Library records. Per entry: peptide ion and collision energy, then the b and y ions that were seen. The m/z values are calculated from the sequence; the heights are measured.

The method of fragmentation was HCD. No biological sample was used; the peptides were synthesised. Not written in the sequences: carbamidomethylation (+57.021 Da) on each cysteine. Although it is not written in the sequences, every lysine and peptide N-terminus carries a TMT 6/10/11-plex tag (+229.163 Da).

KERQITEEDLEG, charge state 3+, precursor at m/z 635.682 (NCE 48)
205.082: 7 "y2+"
294.218: 29 "b1++"
358.739: 54 "b2++"
436.790: 100 "b3++"
500.819: 39 "b4++"
587.428: 36 "b1+"
607.885: 25 "b6++"
672.406: 75 "b7++"
716.471: 25 "b2+"
736.927: 54 "b8++"
794.441: 86 "b9++"

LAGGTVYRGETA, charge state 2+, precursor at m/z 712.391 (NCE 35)
191.103: 29 "y2+"
343.254: 100 "b1+"
414.291: 46 "b2+"
471.313: 12 "b3+"
524.311: 35 "b8++"
528.334: 13 "b4+"
533.268: 6 "y5+"
552.822: 4 "b9++"
617.343: 33 "b10++"
629.382: 49 "b5+"
667.867: 10 "b11++"
696.331: 9 "y6+"
728.450: 63 "b6+"
795.400: 5 "y7+"
891.514: 17 "b7+"
896.447: 3 "y8+"
953.469: 7 "y9+"
1010.490: 29 "y10+"
1081.527: 56 "y11+"

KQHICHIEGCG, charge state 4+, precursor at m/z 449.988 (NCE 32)
236.070: 13 "y2+"
284.853: 3 "b3+++"
293.091: 2 "y3+"
294.218: 3 "b1++"
322.548: 1 "b4+++"
358.247: 10 "b2++"
375.892: 13 "b5+++"
421.578: 92 "b6+++"
426.776: 39 "b3++"
459.273: 23 "b7+++"
483.318: 33 "b4++"
502.287: 53 "b8+++"
521.294: 57 "b9+++"
563.334: 76 "b5++"
631.863: 100 "b6++"
688.405: 4 "b7++"
752.927: 1 "b8++"
781.437: 3 "b9++"
852.546: 1 "b3+"
965.630: 1 "b4+"
1125.660: 1 "b5+"

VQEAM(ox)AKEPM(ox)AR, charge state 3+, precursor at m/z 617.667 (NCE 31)
175.119: 25 "y1+"
246.156: 5 "y2+"
329.239: 23 "b1+"
457.297: 6 "b2+"
488.776: 3 "y6++"
490.244: 42 "y4+"
524.295: 8 "y7++"
586.340: 24 "b3+"
616.857: 14 "b7++"
619.287: 2 "y5+"
633.331: 18 "y9++"
657.377: 8 "b4+"
681.379: 100 "b8++"
761.881: 16 "y11++"
803.423: 10 "b10++"
838.941: 15 "b11++"